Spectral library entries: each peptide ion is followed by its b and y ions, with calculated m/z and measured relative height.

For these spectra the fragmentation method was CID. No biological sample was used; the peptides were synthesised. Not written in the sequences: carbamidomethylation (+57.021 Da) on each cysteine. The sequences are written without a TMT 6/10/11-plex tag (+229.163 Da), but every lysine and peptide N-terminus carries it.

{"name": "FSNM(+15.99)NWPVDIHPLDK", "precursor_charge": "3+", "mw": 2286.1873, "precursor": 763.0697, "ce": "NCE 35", "peaks": {"351.223": [1, "y(4)++"], "376.276": [6, "y(1)"], "377.239": [2, "b(1)"], "419.753": [3, "y(5)++"], "476.295": [4, "y(6)++"], "491.303": [2, "y(2)"], "533.808": [3, "y(7)++"], "604.387": [2, "y(3)"], "631.869": [100, "y(9)++"], "701.440": [42, "y(4)"], "725.349": [2, "b(4)"], "793.885": [11, "b(11)++"], "838.498": [4, "y(5)"], "839.392": [4, "b(5)"], "956.467": [3, "b(14)++"], "1025.471": [8, "b(6)"], "1066.609": [4, "y(7)"], "1262.731": [1, "y(9)"], "1336.619": [4, "b(9)"], "1449.703": [4, "b(10)"]}}

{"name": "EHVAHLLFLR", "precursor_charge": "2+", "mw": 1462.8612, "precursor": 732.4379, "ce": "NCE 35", "peaks": {"288.203": [4, "y(2)"], "331.223": [20, "y(5)++"], "359.213": [45, "b(1)"], "402.222": [42, "b(5)++"], "435.271": [13, "y(3)"], "458.764": [49, "b(6)++"], "496.272": [54, "b(2)"], "515.306": [61, "b(7)++"], "548.355": [20, "y(4)"], "553.335": [15, "y(9)++"], "588.840": [46, "b(8)++"], "595.340": [51, "b(3)"], "645.382": [15, "b(9)++"], "661.440": [24, "y(5)"], "666.377": [51, "b(4)"], "798.498": [45, "y(6)"], "803.436": [28, "b(5)"], "869.536": [100, "y(7)"], "916.520": [24, "b(6)"], "968.604": [49, "y(8)"], "1029.604": [23, "b(7)"], "1105.663": [69, "y(9)"], "1176.673": [14, "b(8)"], "1289.757": [18, "b(9)"]}}

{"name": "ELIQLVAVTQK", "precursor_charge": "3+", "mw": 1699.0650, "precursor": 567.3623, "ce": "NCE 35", "peaks": {"303.195": [12, "y(3)++"], "352.729": [10, "y(4)++"], "376.276": [100, "y(1)"], "388.247": [7, "y(5)++"], "437.782": [5, "y(6)++"], "472.297": [12, "b(2)"], "494.324": [5, "y(7)++"], "504.334": [71, "y(2)"], "585.381": [5, "b(3)"], "605.382": [71, "y(3)"], "614.895": [2, "y(9)++"], "671.437": [2, "y(10)++"], "704.450": [39, "y(4)"], "713.440": [10, "b(4)"], "775.488": [12, "y(5)"], "826.524": [12, "b(5)"], "925.592": [17, "b(6)"], "996.629": [15, "b(7)"], "1095.698": [5, "b(8)"]}}

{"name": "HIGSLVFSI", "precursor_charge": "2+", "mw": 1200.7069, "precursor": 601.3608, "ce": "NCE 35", "peaks": {"219.134": [7, "y(2)"], "312.687": [2, "b(4)++"], "366.202": [18, "y(3)"], "367.229": [6, "b(1)"], "369.229": [30, "b(5)++"], "418.763": [100, "b(6)++"], "465.271": [5, "y(4)"], "480.313": [13, "b(2)"], "492.297": [90, "b(7)++"], "535.813": [91, "b(8)++"], "537.335": [6, "b(3)"], "578.355": [37, "y(5)"], "624.367": [5, "b(4)"], "737.451": [18, "b(5)"], "835.492": [6, "y(8)"], "836.519": [72, "b(6)"], "983.588": [15, "b(7)"], "1070.620": [1, "b(8)"]}}

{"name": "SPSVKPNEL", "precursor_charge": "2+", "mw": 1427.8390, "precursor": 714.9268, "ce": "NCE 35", "peaks": {"317.202": [47, "b(1)"], "464.787": [2, "y(6)++"], "472.240": [18, "y(4)"], "479.310": [63, "b(5)++"], "501.287": [8, "b(3)"], "527.837": [4, "b(6)++"], "556.829": [16, "y(8)++"], "584.858": [40, "b(7)++"], "600.355": [18, "b(4)"], "649.379": [92, "b(8)++"], "829.498": [31, "y(5)"], "928.567": [8, "y(6)"], "957.613": [32, "b(5)"], "1015.599": [6, "y(7)"], "1112.651": [100, "y(8)"]}}

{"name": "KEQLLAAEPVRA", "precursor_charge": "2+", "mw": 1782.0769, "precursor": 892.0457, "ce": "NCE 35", "peaks": {"345.224": [2, "y(3)"], "442.277": [47, "y(4)"], "571.320": [22, "y(5)"], "587.428": [26, "b(1)"], "606.889": [12, "b(7)++"], "642.357": [10, "y(6)"], "671.411": [29, "b(8)++"], "713.394": [21, "y(7)"], "716.471": [22, "b(2)"], "719.937": [12, "b(9)++"], "769.471": [3, "b(10)++"], "826.478": [21, "y(8)"], "844.529": [14, "b(3)"], "847.522": [100, "b(11)++"], "939.562": [10, "y(9)"], "957.613": [19, "b(4)"], "1067.621": [22, "y(10)"], "1070.697": [24, "b(5)"], "1141.734": [22, "b(6)"], "1196.663": [24, "y(11)"], "1212.772": [24, "b(7)"], "1341.814": [66, "b(8)"], "1537.935": [5, "b(10)"]}}

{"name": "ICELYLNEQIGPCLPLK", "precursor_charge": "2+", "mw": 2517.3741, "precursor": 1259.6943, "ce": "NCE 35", "peaks": {"376.276": [13, "y(1)"], "489.360": [6, "y(2)"], "503.285": [4, "b(2)"], "563.846": [4, "y(8)++"], "586.413": [46, "y(3)"], "627.876": [4, "y(9)++"], "632.328": [26, "b(3)"], "699.497": [13, "y(4)"], "745.412": [30, "b(4)"], "749.418": [4, "y(11)++"], "805.961": [4, "y(12)++"], "859.527": [6, "y(5)"], "887.492": [11, "y(13)++"], "908.475": [33, "b(5)"], "956.580": [31, "y(6)"], "1008.555": [9, "y(15)++"], "1013.602": [100, "y(7)"], "1021.559": [30, "b(6)"], "1088.571": [7, "y(16)++"], "1126.686": [41, "y(8)"], "1135.602": [19, "b(7)"], "1264.645": [6, "b(8)"], "1383.787": [7, "y(10)"], "1392.703": [33, "b(9)"], "1497.830": [22, "y(11)"], "1505.787": [44, "b(10)"], "1562.809": [26, "b(11)"], "1610.914": [15, "y(12)"], "1773.977": [6, "y(13)"], "1819.892": [6, "b(13)"], "1887.061": [2, "y(14)"], "1932.976": [7, "b(14)"]}}

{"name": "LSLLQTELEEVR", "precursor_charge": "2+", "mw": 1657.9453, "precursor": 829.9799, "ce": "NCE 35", "peaks": {"274.187": [14, "y(2)"], "343.254": [31, "b(1)"], "387.703": [1, "y(6)++"], "403.230": [17, "y(3)"], "430.286": [36, "b(2)"], "532.273": [8, "y(4)"], "543.370": [49, "b(3)"], "558.798": [1, "y(9)++"], "645.357": [48, "y(5)"], "656.454": [59, "b(4)"], "658.856": [2, "y(11)++"], "774.399": [11, "y(6)"], "784.513": [55, "b(5)"], "875.447": [34, "y(7)"], "885.561": [22, "b(6)"], "1003.505": [42, "y(8)"], "1014.603": [59, "b(7)"], "1116.589": [59, "y(9)"], "1127.687": [28, "b(8)"], "1229.674": [29, "y(10)"], "1256.730": [41, "b(9)"], "1316.706": [100, "y(11)"], "1385.773": [48, "b(10)"], "1484.841": [24, "b(11)"]}}

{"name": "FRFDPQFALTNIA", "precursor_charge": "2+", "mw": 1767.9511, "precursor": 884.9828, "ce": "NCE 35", "peaks": {"377.239": [1, "b(1)"], "510.777": [1, "b(6)++"], "584.311": [9, "b(7)++"], "619.830": [13, "b(8)++"], "676.372": [19, "b(9)++"], "680.408": [1, "b(3)"], "726.896": [21, "b(10)++"], "749.419": [1, "y(7)"], "783.917": [100, "b(11)++"], "795.435": [96, "b(4)"], "840.459": [79, "b(12)++"], "974.531": [27, "y(9)"], "1020.546": [6, "b(6)"], "1167.615": [5, "b(7)"], "1238.652": [6, "b(8)"], "1351.736": [7, "b(9)"], "1452.784": [3, "b(10)"], "1566.827": [1, "b(11)"]}}

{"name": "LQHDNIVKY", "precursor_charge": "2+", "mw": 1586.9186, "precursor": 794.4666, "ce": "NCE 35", "peaks": {"343.254": [12, "b(1)"], "471.313": [16, "b(2)"], "475.766": [1, "b(6)++"], "539.339": [21, "y(2)"], "559.314": [2, "y(7)++"], "608.372": [9, "b(3)"], "623.343": [3, "y(8)++"], "638.407": [15, "y(3)"], "703.930": [100, "b(8)++"], "723.399": [49, "b(4)"], "751.492": [6, "y(4)"], "837.442": [8, "b(5)"], "865.534": [50, "y(5)"], "950.526": [12, "b(6)"], "980.561": [13, "y(6)"], "1049.594": [17, "b(7)"], "1117.620": [22, "y(7)"], "1245.679": [10, "y(8)"]}}

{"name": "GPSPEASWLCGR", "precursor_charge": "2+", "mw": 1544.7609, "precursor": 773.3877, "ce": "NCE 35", "peaks": {"287.192": [35, "b(1)"], "384.244": [4, "b(2)"], "392.171": [6, "y(3)"], "425.205": [2, "y(7)++"], "471.276": [41, "b(3)"], "489.727": [13, "y(8)++"], "505.255": [11, "y(4)"], "538.253": [6, "y(9)++"], "630.296": [2, "y(11)++"], "691.334": [26, "y(5)"], "697.372": [100, "b(5)"], "778.366": [6, "y(6)"], "849.404": [89, "y(7)"], "855.441": [54, "b(7)"], "978.446": [7, "y(8)"], "1041.520": [56, "b(8)"], "1075.499": [89, "y(9)"], "1154.604": [56, "b(9)"], "1162.531": [11, "y(10)"], "1259.584": [61, "y(11)"], "1314.635": [9, "b(10)"], "1371.656": [78, "b(11)"]}}